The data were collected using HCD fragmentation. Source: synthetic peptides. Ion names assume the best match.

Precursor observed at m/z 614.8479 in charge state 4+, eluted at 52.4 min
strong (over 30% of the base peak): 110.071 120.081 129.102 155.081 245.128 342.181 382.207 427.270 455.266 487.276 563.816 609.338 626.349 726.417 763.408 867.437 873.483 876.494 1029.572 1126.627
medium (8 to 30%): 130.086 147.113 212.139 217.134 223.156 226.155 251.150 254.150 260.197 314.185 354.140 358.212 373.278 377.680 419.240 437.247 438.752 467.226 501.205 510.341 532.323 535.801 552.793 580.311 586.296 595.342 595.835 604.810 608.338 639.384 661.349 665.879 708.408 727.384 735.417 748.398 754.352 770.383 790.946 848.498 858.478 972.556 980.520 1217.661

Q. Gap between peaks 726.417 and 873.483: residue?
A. A residue mass of 147.068, that of phenylalanine (F), matches the observed gap of 147.066.

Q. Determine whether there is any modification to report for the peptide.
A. Modifications to report: none.

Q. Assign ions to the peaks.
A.
  147.113 y1
  260.197 y2
  373.278 y3
  510.341 y4
  639.384 y5
  726.417 y6
  873.483 y7
  437.247 y7++
  972.556 y8
  1029.572 y9
  1126.627 y10
  563.816 y10++
  790.946 y14++
  626.349 b6
  763.408 b7
  382.207 b7++
  876.494 b8
  438.752 b8++
  487.276 b9++
  535.801 b10++
  1217.661 b11
  609.338 b11++
  665.879 b12++
  129.102 y1-H2O
  130.086 y1-NH3
  708.408 y6-H2O
  608.338 b6-H2O
  858.478 b8-H2O
  735.417 a7
  848.498 a8
  155.081 internal PG
  217.134 internal PF-CO
  223.156 internal LH-CO
  245.128 internal PF
  251.150 internal LH
  254.150 internal PGV
  342.181 internal PPF
  354.140 internal SEH
  358.212 internal PFI
  419.240 internal PALH
  455.266 internal IPPF
  467.226 internal SEHL
  501.205 internal FSEH
  532.323 internal PALHI
  110.071 immonium H
  120.081 immonium F

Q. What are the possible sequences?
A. KDTPALHIPPFIPGVFSEHLIK [almost certain, 99%]